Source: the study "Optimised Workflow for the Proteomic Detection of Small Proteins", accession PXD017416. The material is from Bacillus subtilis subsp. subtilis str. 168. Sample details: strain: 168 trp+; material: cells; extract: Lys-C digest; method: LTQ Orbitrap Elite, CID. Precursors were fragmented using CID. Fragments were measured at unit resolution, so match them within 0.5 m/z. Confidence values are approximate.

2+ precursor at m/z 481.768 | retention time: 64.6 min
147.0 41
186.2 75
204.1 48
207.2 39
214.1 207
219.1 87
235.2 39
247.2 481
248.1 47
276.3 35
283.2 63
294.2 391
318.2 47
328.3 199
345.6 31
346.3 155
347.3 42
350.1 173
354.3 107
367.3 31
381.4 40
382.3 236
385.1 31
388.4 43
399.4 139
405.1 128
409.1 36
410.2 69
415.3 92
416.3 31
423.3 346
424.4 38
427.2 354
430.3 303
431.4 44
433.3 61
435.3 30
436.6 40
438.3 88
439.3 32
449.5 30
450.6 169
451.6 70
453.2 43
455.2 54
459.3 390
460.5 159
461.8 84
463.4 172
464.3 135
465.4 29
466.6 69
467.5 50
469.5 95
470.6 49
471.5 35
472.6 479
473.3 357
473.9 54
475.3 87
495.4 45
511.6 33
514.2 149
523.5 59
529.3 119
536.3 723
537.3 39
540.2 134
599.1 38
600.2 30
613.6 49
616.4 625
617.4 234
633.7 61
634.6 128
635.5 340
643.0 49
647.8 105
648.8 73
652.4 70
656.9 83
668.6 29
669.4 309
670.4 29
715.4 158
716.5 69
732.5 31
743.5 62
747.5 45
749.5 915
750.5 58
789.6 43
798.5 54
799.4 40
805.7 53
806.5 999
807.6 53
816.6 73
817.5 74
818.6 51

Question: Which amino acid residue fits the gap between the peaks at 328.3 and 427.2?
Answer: The distance between the peaks is 98.9, which fits the residue mass of valine (V), 99.1.

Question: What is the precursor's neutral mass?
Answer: 961.521 Da, obtained as 2 × (m/z − 1.00728).

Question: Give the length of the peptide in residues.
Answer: Its length is 8 residues.

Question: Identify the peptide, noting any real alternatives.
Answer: (+57.02)-VGNVIEFK
Posterior probability: 0.85
Lower-ranked matches: none of these - 0.15

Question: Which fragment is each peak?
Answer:
  186.2 a2
  214.1 b2
  276.3 y2-H2O
  294.2 y2
  328.3 b3
  410.2 b4-NH3
  423.3 y3
  424.4 y3 iso1
  427.2 b4
  472.6 precursor-H2O^2
  536.3 y4
  537.3 y4 iso1
  540.2 b5
  635.5 y5
  652.4 b6-NH3
  669.4 b6
  670.4 b6 iso1
  749.5 y6
  750.5 y6 iso1
  798.5 b7-H2O
  806.5 y7
  807.6 y7 iso1
  816.6 b7

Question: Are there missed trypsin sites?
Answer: No site was missed.